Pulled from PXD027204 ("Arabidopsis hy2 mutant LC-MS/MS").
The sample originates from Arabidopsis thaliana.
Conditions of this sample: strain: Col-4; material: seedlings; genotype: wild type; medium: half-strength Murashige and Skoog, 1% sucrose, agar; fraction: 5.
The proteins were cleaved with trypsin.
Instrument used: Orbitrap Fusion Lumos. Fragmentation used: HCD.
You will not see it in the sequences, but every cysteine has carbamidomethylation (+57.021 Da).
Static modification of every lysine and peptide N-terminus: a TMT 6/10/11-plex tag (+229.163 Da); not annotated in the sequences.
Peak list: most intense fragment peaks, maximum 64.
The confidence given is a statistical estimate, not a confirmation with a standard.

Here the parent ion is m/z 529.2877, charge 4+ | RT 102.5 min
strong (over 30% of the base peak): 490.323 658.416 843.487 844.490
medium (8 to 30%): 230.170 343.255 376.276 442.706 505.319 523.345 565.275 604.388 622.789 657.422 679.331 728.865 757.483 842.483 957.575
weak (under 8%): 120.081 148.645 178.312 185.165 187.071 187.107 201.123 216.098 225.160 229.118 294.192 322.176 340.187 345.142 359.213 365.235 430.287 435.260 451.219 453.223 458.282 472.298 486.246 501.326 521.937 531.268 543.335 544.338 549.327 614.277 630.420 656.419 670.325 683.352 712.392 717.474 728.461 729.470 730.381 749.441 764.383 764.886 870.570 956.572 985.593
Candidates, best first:
1) IFPAVLDVENPEFK + a calcium ion in place of two protons (+37.947 Da) (site open) [probable, 90%]
Source protein: Magnesium-protoporphyrin IX monomethyl ester [oxidative] cyclase, chloroplastic (CRD1, Q9M591)
Interpreted peaks: imm(F) at 120.081, whole tag at 230.170, b1 at 343.255, y1 at 376.276, b2 at 490.323, y2 at 523.345, y7++ at 565.275, y8-NH3++ at 614.277, y8++ at 622.789, a4 at 630.420, b4 at 658.416, y9-H2O++ at 670.325, y9++ at 679.331, y10++ at 728.865, y4 at 749.441, b5 at 757.483, y11++ at 764.383, y11++ isotope at 764.886, b6 at 870.570, b7 at 985.593